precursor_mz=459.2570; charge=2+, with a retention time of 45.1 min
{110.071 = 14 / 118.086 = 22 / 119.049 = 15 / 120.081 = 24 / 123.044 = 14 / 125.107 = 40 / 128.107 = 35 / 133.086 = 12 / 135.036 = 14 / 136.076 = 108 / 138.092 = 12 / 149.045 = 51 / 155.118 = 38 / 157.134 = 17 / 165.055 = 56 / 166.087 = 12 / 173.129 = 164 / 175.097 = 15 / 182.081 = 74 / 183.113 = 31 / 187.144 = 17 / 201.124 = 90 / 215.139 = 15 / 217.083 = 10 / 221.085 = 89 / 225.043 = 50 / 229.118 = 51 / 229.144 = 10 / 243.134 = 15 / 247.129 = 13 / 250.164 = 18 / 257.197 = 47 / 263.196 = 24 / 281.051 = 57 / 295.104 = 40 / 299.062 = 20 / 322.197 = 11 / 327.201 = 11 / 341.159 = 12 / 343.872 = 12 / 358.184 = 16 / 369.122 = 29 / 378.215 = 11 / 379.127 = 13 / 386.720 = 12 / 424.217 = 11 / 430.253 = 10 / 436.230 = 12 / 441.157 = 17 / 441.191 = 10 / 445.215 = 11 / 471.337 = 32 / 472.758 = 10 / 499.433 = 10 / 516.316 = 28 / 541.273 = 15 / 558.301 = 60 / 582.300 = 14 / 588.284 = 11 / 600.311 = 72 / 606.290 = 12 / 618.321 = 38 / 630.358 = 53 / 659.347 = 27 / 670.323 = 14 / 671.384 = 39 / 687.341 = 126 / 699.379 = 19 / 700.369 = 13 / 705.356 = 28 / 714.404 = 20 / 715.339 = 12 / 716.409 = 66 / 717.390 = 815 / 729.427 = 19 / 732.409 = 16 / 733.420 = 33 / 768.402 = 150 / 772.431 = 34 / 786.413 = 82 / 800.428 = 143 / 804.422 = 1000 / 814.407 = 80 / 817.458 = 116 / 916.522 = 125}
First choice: LSSNRLEV
Reliability: 99%
Modified residues: none
Chemical formula: C38H68N12O14
Theoretical neutral mass: 916.4978 Da
Intensity explained: 56%
Backbone bonds with an ion: 7 of 7
Protein's organism: Homo sapiens
Neutral mass: 916.499 Da
Order taken from the database: none
Peak assignments: 118.086 y1, 173.129 a2, 183.113 b2-H2O, 201.124 b2, 215.139 int LE-CO, 229.118 y2-H2O, 243.134 int LE, 247.129 y2, 358.184 int SNR, 445.215 int SSNR, 516.316 y4, 541.273 b5-NH3, 558.301 b5, 630.358 y5, 671.384 b6, 699.379 y6-H2O, 700.369 y6-NH3, 717.390 y6, 772.431 a7, 786.413 y7-H2O, 800.428 b7, 804.422 y7

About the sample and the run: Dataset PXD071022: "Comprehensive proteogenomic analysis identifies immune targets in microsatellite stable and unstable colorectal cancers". Origin (species): Homo sapiens. Recorded for this sample: material: primary tumor tissue (colon); clinical group: colorectal adenocarcinoma; extract: HLA class I peptides (W6/32 immunoprecipitation). The experiment did not involve protease digestion of the sample. Instrument: Orbitrap Ascend.